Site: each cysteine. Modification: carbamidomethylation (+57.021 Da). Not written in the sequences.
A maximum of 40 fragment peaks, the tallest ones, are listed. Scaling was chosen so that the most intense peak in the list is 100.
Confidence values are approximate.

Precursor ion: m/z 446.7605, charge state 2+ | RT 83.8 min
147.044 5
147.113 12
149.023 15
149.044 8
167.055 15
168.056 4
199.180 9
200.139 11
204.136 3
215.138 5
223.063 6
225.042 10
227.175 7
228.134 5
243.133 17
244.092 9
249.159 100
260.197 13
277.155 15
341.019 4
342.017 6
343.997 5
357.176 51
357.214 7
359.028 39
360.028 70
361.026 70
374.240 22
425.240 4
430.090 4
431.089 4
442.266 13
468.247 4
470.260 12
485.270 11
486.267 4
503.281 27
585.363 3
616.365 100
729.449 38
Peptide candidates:
  YLLENIK (0.99)
Modified residues: none; Precursor mass error: -0.1 ppm; Backbone bonds with an ion: 6 of 6; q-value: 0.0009; Measured neutral mass: 891.506 Da; Stretches of unproven order: none
Labelled peaks:
a2	249.159
y5	616.365
internal LEN	357.176
y6	729.449
y4	503.281
y3	374.240
internal LE	243.133
b2	277.155
y2	260.197
internal LLEN	470.260
y1	147.113
internal NI-CO	200.139
y4-H2O	485.270
internal EN	244.092
internal LL-CO	199.180
internal LL	227.175
y3-NH3	357.214
internal NI	228.134
internal LE-CO	215.138

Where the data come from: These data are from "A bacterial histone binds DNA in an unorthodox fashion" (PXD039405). Protease: trypsin. The peptide ions were fragmented by HCD.